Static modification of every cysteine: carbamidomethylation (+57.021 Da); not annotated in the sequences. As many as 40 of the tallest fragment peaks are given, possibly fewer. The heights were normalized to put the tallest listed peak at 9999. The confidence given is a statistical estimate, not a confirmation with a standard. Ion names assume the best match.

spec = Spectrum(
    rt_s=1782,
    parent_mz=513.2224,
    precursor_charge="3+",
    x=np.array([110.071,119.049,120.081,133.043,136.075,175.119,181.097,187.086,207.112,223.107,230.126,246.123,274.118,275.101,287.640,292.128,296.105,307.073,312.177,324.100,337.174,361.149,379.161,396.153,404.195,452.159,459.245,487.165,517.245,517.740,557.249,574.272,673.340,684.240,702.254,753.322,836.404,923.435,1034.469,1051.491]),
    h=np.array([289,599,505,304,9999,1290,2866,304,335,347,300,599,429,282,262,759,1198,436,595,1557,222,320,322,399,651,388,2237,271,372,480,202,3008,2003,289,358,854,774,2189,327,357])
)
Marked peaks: immonium H = 110.071, immonium F = 120.081, immonium C(cam) = 133.043, immonium Y = 136.075, y1 = 175.119, y3^2 = 230.126, y4^2 = 287.640, YQ internal = 292.128, a2 = 296.105, y2 = 312.177, b2 = 324.100, y5^2 = 337.174, YQS-H2O internal = 361.149, YQS internal = 379.161, CYQ internal = 452.159, y3 = 459.245, b3 = 487.165, y8-H2O^2 = 517.245, y8-NH3^2 = 517.740, y4-NH3 = 557.249, y4 = 574.272, y5 = 673.340, b5-H2O = 684.240, b5 = 702.254, y6 = 836.404, y7 = 923.435, y8-NH3 = 1034.469, y8 = 1051.491
Call: YCYQSYVDFHR
Confidence: almost certain, 99%
Chemical formula: C70H92N18O20S; Calculated monoisotopic mass: 1536.6456 Da; Mass error: -0.1 ppm; Intensity explained: 79%; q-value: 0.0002; Observed mass: 1536.645 Da

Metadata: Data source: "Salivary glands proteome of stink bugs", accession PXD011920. Enzymatic digestion was performed using trypsin. Instrument | Q Exactive Plus.